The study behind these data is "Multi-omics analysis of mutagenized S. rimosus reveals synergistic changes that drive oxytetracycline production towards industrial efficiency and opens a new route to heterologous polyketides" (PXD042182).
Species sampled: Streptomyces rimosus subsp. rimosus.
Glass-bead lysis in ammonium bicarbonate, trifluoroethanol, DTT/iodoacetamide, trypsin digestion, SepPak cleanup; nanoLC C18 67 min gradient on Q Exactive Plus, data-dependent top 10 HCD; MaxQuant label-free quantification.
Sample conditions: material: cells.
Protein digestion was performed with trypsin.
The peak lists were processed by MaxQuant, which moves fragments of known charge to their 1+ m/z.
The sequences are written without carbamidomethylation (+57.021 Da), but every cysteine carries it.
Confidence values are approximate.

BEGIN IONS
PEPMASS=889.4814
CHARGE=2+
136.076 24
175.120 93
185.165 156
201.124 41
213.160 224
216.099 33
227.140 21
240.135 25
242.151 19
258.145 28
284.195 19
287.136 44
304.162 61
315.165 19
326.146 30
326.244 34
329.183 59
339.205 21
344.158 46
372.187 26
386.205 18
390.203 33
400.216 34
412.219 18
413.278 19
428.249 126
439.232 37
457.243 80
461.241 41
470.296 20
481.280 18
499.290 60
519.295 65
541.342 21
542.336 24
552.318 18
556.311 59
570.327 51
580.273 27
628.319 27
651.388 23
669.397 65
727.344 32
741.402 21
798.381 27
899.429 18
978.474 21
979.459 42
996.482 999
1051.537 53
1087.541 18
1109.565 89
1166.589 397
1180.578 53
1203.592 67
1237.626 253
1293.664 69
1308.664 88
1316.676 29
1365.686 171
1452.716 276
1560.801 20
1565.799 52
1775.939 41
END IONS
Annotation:
996.482 → y8+
1166.589 → y10+
1452.716 → y14+
1237.626 → y11+
213.160 → b2+
1365.686 → y13+
185.165 → a2+
175.120 → y1+
1109.565 → y9+
1308.664 → y12+
669.397 → b8+
304.162 → y2+
329.183 → int(ISGA)
1565.799 → y15+
287.136 → y2-NH3+
979.459 → y8-NH3+
201.124 → int(IS)
326.244 → b3+
216.099 → int(SGA)
727.344 → y5+
258.145 → int(ISG)
580.273 → y4+
798.381 → y6+
240.135 → int(ISG-H2O)
651.388 → b8-H2O+
978.474 → y8-H2O+
339.205 → int(AGIP)
541.342 → b6+
470.296 → b5+
413.278 → b4+
242.151 → int(AGI)
899.429 → y7+
Top candidate: LVISGAAGIPTAFFEER
Estimated confidence: 99%
Other possibilities: none found
Modifications: none
Monoisotopic mass: 1776.9410 Da
Backbone bonds with an ion: 14 of 16
Protein match: Pyrroline-5-carboxylate reductase (proC1, A0ABY3Z0K5)
Protein positions: 90-106
Organism: Streptomyces rimosus
Measured neutral mass: 1776.948 Da